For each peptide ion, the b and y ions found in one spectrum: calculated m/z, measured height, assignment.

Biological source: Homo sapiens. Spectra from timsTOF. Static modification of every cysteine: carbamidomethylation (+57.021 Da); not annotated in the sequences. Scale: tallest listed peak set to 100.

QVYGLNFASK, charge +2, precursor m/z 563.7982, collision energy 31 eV
- [736.399:100] y7
- [899.462:77] y8
- [228.134:26] b2
- [566.293:25] y5
- [998.531:23] y9
- [679.377:15] y6
- [234.145:12] y2
- [448.219:9] b4
- [675.346:9] b6
- [452.250:9] y4
- [305.182:9] y3
- [980.484:6] b9
- [391.198:5] b3

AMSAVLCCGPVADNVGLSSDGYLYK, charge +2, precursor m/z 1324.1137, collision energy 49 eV
- [643.345:100] y5
- [310.176:88] y2
- [733.337:74] b7
- [950.389:62] b9
- [1501.717:54] y14
- [1446.617:48] b14
- [1102.542:39] y10
- [1315.653:32] y12

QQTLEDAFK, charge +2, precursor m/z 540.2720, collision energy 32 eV
- [609.288:100] y5
- [294.181:74] y2
- [480.245:57] y4
- [722.372:56] y6
- [257.124:54] b2
- [365.218:38] y3
- [823.420:34] y7
- [933.431:28] b8
- [951.478:24] y8
- [358.172:20] b3

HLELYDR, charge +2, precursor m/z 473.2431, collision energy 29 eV
- [695.336:100] y5
- [808.420:50] y6
- [453.209:28] y3
- [251.150:23] b2
- [380.193:15] b3
- [566.293:15] y4
- [656.340:12] b5
- [493.277:7] b4
- [290.146:7] y2
- [771.367:4] b6

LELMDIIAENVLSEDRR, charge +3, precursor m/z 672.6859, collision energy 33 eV
- [765.400:100] y13(2+)
- [559.283:55] y9(2+)
- [707.886:54] y12(2+)
- [651.344:46] y11(2+)
- [830.920:43] y14(2+)
- [874.474:39] y7
- [951.983:37] y16(2+)
- [887.462:35] y15(2+)
- [715.370:33] b6
- [356.218:27] b3

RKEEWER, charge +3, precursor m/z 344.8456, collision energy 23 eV
- [619.283:100] y4
- [490.241:83] y3
- [304.162:81] y2
- [285.203:75] b2
- [729.368:73] b5
- [414.246:54] b3
- [748.326:42] y5
- [543.289:39] b4
- [876.421:29] y6

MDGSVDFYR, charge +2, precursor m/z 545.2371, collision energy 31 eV
- [958.427:100] y8
- [843.400:46] y7
- [786.378:36] y6
- [600.278:31] y4
- [485.251:27] y3
- [699.346:27] y5
- [338.182:20] y2
- [247.075:16] b2
- [490.197:11] b5
- [304.096:10] b3
- [391.128:4] b4

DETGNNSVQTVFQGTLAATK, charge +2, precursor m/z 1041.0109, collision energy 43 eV
- [503.319:100] y5
- [945.391:93] b9
- [718.264:89] b7
- [390.235:78] y4
- [319.198:67] y3
- [604.366:56] y6
- [817.332:50] b8
- [517.189:45] b5
- [789.446:44] y8
- [1035.583:39] y10
- [1136.631:37] y11
- [661.388:34] y7
- [936.515:34] y9
- [1046.438:33] b10
- [1292.575:33] b12
- [1264.690:33] y12
- [1145.507:31] b11
- [631.232:29] b6
- [1363.758:24] y13

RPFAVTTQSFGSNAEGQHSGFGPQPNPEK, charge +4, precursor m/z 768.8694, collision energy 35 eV
- [647.812:100] y12(2+)
- [1086.491:85] y21(2+)
- [571.335:73] b5
- [451.248:66] b8(2+)
- [494.764:55] b9(2+)
- [732.865:55] b14(2+)
- [1042.975:50] y20(2+)
- [840.392:47] y16(2+)
- [373.208:46] y3
- [773.430:40] b7
- [969.440:40] y19(2+)
- [584.304:28] y5
- [1135.589:28] b10
- [472.267:26] b4
- [740.352:26] y14(2+)
- [940.930:26] y18(2+)
- [1422.676:25] y13
- [672.383:17] b6
- [988.521:15] b9

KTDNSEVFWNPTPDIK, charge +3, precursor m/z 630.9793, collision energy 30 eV
- [670.377:100] y6
- [774.363:72] b7
- [472.277:49] y4
- [784.420:48] y7
- [921.431:48] b8
- [573.324:21] y5
- [758.857:21] b13(2+)
- [1107.510:21] b9
- [675.294:18] b6
- [459.220:14] b4
- [1221.553:11] b10
- [970.499:8] y8

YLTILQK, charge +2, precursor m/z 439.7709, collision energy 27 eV
- [602.387:100] y5
- [388.255:58] y3
- [501.340:40] y4
- [715.471:26] y6
- [491.286:23] b4
- [275.171:19] y2
- [732.429:13] b6
- [604.370:12] b5
- [277.155:11] b2
- [378.202:7] b3

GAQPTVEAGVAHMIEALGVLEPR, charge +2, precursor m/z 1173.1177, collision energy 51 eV
- [683.336:100] b7
- [754.373:88] b8
- [514.298:79] y4
- [1364.735:73] y12
- [670.388:64] y6
- [854.509:56] y8
- [983.552:56] y9
- [1118.559:56] b12
- [1662.900:53] y16

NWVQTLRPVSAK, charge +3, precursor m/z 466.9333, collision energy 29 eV
- [549.835:100] y10(2+)
- [385.748:59] y7(2+)
- [436.272:47] y8(2+)
- [301.130:43] b2
- [500.301:41] y9(2+)
- [404.250:40] y4
- [251.155:38] y5(2+)
- [642.875:33] y11(2+)
- [501.303:26] y5
- [305.182:25] y3
- [400.198:24] b3
- [1098.663:24] y10
- [871.536:20] y8
- [999.595:15] y9
- [657.404:15] y6
- [770.488:15] y7

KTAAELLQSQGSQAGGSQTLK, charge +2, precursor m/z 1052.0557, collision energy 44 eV
- [727.435:100] b7
- [361.245:78] y3
- [761.415:70] y8
- [489.303:67] y4
- [576.335:52] y5
- [855.493:50] b8
- [1413.733:50] b14
- [1033.527:38] y11
- [1342.696:33] b13
- [690.378:32] y7